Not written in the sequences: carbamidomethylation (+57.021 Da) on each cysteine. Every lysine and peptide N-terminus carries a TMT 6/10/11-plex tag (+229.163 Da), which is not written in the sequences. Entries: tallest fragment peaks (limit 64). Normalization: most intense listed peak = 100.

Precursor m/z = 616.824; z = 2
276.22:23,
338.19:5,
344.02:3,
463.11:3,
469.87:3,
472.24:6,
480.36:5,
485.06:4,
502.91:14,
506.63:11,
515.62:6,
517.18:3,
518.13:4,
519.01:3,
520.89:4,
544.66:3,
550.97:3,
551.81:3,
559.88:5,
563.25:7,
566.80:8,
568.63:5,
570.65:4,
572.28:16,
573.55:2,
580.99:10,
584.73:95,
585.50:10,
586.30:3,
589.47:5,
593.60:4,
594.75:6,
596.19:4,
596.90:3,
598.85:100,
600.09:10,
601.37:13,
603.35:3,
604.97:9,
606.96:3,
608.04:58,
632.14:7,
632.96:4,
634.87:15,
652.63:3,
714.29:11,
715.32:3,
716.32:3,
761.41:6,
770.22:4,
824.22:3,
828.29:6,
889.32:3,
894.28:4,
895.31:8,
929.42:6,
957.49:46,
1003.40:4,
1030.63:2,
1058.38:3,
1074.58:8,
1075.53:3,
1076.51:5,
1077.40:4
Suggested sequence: NQELNETR (secure)
PTMs: only the fixed ones; Theoretical neutral mass: 1231.6360 Da; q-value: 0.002; Precursor neutral mass: 1231.633 Da; Cleavage: one end was not made by the enzyme; Stretches of unproven order: N1-Q2, N5-E6, T7-R8
Interpreted peaks: 276.22 (y(2)) | 472.24 (b(2)) | 601.37 (b(3)) | 608.04 (prec-H2O^2) | 714.29 (b(4)) | 715.32 (b(4) 13C) | 761.41 (y(6)) | 957.49 (b(6))

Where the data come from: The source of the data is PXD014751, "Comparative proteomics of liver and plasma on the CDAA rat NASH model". Taxon: Rattus norvegicus. Conditions of this sample: strain: Han Wistar (RjHan:WI); time: 12 weeks on diet; diet: CDAA and CSAA animals mixed in one TMT plex. Digestion enzyme: trypsin. Instrument used: Orbitrap Fusion Lumos. Fragmentation used: CID. Expect fragment mass errors of up to 0.5 m/z.